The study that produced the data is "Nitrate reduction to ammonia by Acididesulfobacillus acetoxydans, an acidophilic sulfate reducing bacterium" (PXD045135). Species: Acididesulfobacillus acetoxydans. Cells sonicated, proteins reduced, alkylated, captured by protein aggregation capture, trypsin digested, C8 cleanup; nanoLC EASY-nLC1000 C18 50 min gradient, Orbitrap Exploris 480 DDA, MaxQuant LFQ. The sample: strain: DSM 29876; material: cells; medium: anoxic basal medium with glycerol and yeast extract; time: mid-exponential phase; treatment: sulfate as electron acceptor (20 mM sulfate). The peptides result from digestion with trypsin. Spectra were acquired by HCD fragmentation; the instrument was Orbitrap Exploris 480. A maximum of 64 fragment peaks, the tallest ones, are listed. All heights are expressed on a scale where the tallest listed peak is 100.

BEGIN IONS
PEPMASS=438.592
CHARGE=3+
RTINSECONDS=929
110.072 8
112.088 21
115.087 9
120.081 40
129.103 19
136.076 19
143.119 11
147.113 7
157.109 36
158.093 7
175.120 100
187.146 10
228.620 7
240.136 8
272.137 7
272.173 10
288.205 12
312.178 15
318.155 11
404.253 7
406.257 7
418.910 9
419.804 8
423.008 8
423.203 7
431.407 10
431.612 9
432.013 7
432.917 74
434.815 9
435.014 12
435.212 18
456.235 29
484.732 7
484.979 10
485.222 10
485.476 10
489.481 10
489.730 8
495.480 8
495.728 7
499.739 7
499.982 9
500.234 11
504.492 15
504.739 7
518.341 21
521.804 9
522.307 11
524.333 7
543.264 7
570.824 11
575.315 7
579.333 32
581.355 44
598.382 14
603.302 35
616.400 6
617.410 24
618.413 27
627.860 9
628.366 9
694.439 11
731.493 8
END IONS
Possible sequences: {"RNQGFLGIRPR": 0.99}
Modified residues: none
Chemical formula: C57H96N22O14
Calculated mass: 1312.7476 Da
Taxon: Acididesulfobacillus acetoxydans
Measured neutral mass: 1312.754 Da
Labelled peaks: 112.088: R-NH3 immonium, 120.081: F immonium, 157.109: y1-H2O, 158.093: y1-NH3, 175.120: y1, 228.620: b4++, 272.173: y2, 432.917: precursor-NH3+++, 456.235: b4, 521.804: b9++, 522.307: y9++, 524.333: y4-NH3, 570.824: y10-NH3++, 579.333: y10++, 581.355: y5-NH3, 598.382: y5, 603.302: b5, 694.439: y6-NH3